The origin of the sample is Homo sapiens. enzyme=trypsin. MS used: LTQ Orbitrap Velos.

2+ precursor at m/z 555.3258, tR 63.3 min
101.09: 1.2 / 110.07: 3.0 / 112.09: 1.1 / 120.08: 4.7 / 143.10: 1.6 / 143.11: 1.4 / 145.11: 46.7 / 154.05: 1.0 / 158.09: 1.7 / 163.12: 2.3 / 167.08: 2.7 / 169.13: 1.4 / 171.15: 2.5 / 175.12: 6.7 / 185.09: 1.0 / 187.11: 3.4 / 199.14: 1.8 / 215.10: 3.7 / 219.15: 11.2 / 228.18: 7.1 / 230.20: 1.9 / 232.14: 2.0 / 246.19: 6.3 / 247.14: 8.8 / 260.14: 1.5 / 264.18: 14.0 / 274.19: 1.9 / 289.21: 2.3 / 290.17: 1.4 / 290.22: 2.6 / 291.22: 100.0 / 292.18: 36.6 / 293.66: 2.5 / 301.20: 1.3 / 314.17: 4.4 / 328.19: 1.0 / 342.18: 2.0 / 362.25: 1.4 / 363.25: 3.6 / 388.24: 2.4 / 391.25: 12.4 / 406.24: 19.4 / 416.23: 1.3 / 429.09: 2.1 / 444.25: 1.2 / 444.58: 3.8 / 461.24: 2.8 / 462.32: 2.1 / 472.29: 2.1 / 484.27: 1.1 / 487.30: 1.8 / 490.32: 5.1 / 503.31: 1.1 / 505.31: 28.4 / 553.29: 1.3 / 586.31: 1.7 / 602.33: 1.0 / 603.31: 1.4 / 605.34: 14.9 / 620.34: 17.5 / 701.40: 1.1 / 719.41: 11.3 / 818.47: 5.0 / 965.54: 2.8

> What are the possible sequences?
[iTRAQ4plex]-FVVDVDK[iTRAQ4plex]
Certainty: 99%

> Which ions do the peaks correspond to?
120.08	Imm-F
145.11	intact tag
171.15	int VV-CO
187.11	int VD-CO
199.14	int VV
215.10	int VD
264.18	a1
274.19	y1-NH3
291.22	y1
292.18	b1
314.17	int VVD
363.25	a2
388.24	y2-H2O
391.25	b2
406.24	y2
462.32	a3
487.30	y3-H2O
490.32	b3
505.31	y3
602.33	y4-H2O
603.31	y4-NH3
605.34	b4
620.34	y4
701.40	y5-H2O
719.41	y5
818.47	y6

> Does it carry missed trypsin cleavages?
Missed sites: 0.

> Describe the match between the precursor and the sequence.
The mass error is -0.1 ppm, as the calculated m/z is 555.3259.

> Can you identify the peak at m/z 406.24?
For m/z 406.24, the assignment is y2: the last 2 residues (DK), charge 1+.